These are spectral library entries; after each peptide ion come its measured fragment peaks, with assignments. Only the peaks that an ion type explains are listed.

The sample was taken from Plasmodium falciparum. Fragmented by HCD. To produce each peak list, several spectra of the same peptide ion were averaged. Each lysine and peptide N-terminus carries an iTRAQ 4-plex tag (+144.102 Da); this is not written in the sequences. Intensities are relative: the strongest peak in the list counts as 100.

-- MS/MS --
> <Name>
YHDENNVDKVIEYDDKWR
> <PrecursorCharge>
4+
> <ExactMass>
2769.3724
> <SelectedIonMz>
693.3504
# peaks
110.071 | 20 <imm H>
136.076 | 28 <imm Y>
145.109 | 43 <intact tag>
175.119 | 32 <y1>
253.093 | 14 <internal HD>
280.632 | 15 <b3++>
317.201 | 87 <y3++>
374.715 | 71 <y4++>
388.230 | 20 <internal DK>
445.230 | 11 <b2>
450.684 | 11 <b6-NH3++>
459.196 | 12 <b6++>
513.759 | 62 <y6++>
547.306 | 100 <y10+++>
560.258 | 59 <b3>
633.400 | 30 <y3>
656.684 | 25 <y13+++>
689.094 | 14 <precursor-NH3++++>
689.348 | 23 <precursor-NH3++++ isotope>
689.596 | 18 <precursor-NH3++++ 2nd isotope>
702.344 | 18 <b9++>
748.417 | 25 <y4>
803.343 | 11 <b5>
804.335 | 11 <b5 isotope>
820.455 | 28 <y10++>
821.743 | 25 <y17+++>
863.447 | 15 <y5>
877.966 | 11 <y11++>
878.473 | 16 <y11++ isotope>
Conf.: 99%

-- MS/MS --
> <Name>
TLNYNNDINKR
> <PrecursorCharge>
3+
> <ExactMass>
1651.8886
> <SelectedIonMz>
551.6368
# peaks
136.076 | 44 <imm Y>
145.108 | 66 <intact tag>
158.092 | 20 <y1-NH3>
175.119 | 57 <y1>
337.725 | 92 <y4++>
445.290 | 30 <a3>
473.284 | 58 <b3>
509.281 | 23 <y7++>
545.632 | 54 <precursor-H2O+++>
545.963 | 100 <precursor-NH3+++>
561.359 | 16 <y3>
590.812 | 36 <y8++>
636.348 | 16 <b4>
647.834 | 58 <y9++>
674.443 | 21 <y4>
704.376 | 41 <y10++>
979.459 | 27 <b7>
Conf.: 99%

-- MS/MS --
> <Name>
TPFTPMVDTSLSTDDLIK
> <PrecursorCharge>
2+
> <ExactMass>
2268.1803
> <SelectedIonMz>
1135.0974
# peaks
145.108 | 18 <intact tag>
201.105 | 6 <internal PM-CO>
201.122 | 6 <internal SL>
217.133 | 22 <internal PF-CO>
218.161 | 31 <a1>
229.100 | 8 <internal PM>
245.127 | 10 <internal PF>
246.156 | 21 <b1>
291.214 | 100 <y1>
328.165 | 13 <internal PMV>
404.298 | 56 <y2>
443.194 | 15 <internal PMVD>
462.282 | 15 <a3>
517.382 | 57 <y3>
544.240 | 6 <internal PMVDT>
573.314 | 46 <b4-H2O>
591.325 | 17 <b4>
632.407 | 36 <y4>
747.432 | 9 <y5>
848.488 | 11 <y6>
935.516 | 12 <y7>
1033.518 | 6 <b8>
Conf.: 99%

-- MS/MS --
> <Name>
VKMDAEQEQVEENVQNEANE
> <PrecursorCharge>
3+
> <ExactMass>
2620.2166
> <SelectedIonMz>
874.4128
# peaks
145.107 | 15 <intact tag>
148.059 | 14 <y1>
186.086 | 13 <internal AN>
186.122 | 10 <internal NV-CO>
214.117 | 8 <internal NV>
228.133 | 10 <internal QV>
229.117 | 10 <internal VE>
240.096 | 9 <internal EQ-H2O>
241.081 | 16 <internal EE-H2O>
243.107 | 12 <internal QN>
244.091 | 36 <y2-H2O>
245.075 | 28 <y2-NH3>
258.107 | 12 <internal EQ>
259.091 | 10 <internal EE>
262.102 | 26 <y2>
315.128 | 12 <y3-H2O>
355.123 | 23 <internal EEN-H2O>
372.150 | 9 <internal QNE>
373.133 | 12 <internal EEN>
381.723 | 27 <b4++>
417.241 | 7 <b5++>
472.201 | 7 <internal VEEN>
481.763 | 20 <b6++>
516.373 | 11 <b2>
545.792 | 48 <b7++>
610.314 | 57 <b8++>
665.337 | 10 <b9-H2O++>
665.833 | 16 <b9-NH3++>
674.343 | 100 <b9++>
723.877 | 25 <b10++>
762.441 | 33 <b4>
788.399 | 20 <b11++>
833.478 | 11 <b5>
852.920 | 13 <b12++>
909.940 | 14 <b13++>
962.521 | 22 <b6>
1090.579 | 12 <b7>
1219.622 | 13 <b8>
1347.681 | 9 <b9>
Conf.: 99%

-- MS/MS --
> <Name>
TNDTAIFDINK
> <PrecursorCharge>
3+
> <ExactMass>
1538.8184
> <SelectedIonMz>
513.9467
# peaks
145.108 | 38 <intact tag>
218.161 | 5 <a1>
235.108 | 9 <internal FD-CO>
246.157 | 9 <b1>
263.103 | 17 <internal FD>
273.205 | 6 <y1-H2O>
291.215 | 100 <y1>
360.200 | 9 <b2>
376.188 | 4 <internal IFD>
387.245 | 4 <y2-H2O>
388.232 | 26 <y2-NH3>
405.259 | 95 <y2>
475.228 | 60 <b3>
501.315 | 4 <y3-NH3>
508.269 | 6 <precursor-NH3+++>
518.343 | 42 <y3>
558.266 | 41 <b4-H2O>
576.276 | 36 <b4>
616.344 | 4 <y4-NH3>
619.319 | 8 <a5>
629.303 | 34 <b5-H2O>
633.371 | 34 <y4>
647.314 | 90 <b5>
732.403 | 4 <a6>
760.398 | 21 <b6>
780.440 | 18 <y5>
1022.494 | 5 <b8>
Conf.: 99%